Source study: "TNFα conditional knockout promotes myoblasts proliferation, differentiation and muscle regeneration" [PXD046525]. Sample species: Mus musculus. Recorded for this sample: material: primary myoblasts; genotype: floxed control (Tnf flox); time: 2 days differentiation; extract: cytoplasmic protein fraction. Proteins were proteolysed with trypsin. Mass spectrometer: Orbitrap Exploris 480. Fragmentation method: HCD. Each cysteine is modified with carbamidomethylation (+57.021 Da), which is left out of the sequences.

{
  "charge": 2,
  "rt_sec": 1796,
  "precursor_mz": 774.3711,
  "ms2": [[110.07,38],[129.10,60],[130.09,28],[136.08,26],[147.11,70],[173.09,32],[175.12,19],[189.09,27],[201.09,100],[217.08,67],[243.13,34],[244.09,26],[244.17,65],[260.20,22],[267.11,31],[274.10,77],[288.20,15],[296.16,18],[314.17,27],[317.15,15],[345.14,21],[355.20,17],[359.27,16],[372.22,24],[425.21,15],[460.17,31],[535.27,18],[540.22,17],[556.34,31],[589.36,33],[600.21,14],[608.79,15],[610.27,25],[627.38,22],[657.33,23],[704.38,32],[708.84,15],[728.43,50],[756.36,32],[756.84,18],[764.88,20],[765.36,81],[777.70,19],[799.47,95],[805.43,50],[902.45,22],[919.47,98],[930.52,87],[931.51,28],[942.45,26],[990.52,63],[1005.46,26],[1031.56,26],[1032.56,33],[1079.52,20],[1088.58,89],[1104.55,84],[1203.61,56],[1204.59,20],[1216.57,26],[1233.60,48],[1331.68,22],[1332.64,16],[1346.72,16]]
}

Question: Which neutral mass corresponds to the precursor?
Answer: Using (m/z − 1.00728) × 2, the mass is 1546.728 Da.

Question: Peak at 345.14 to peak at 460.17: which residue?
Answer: It works out to 115.03, which fits asparagine (N) with deamidation (residue mass 115.03).

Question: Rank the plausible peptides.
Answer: SEGAN(deam)GTMATAAIQPK
Posterior probability: 99%

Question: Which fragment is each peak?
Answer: y1-H2O+ = 129.10 | y1-NH3+ = 130.09 | y1+ = 147.11 | internal AT = 173.09 | a2+ = 189.09 | b2+ = 217.08 | internal GAN(deam) = 244.09 | y2+ = 244.17 | b3+ = 274.10 | a4+ = 317.15 | b4+ = 345.14 | y3-NH3+ = 355.20 | y3+ = 372.22 | b5+ = 460.17 | y5+ = 556.34 | y6+ = 627.38 | y14-H2O++ = 657.33 | y7+ = 728.43 | y8+ = 799.47 | y9+ = 930.52 | y10+ = 1031.56 | y10+ iso1 = 1032.56 | y11+ = 1088.58 | y12+ = 1203.61 | y14+ = 1331.68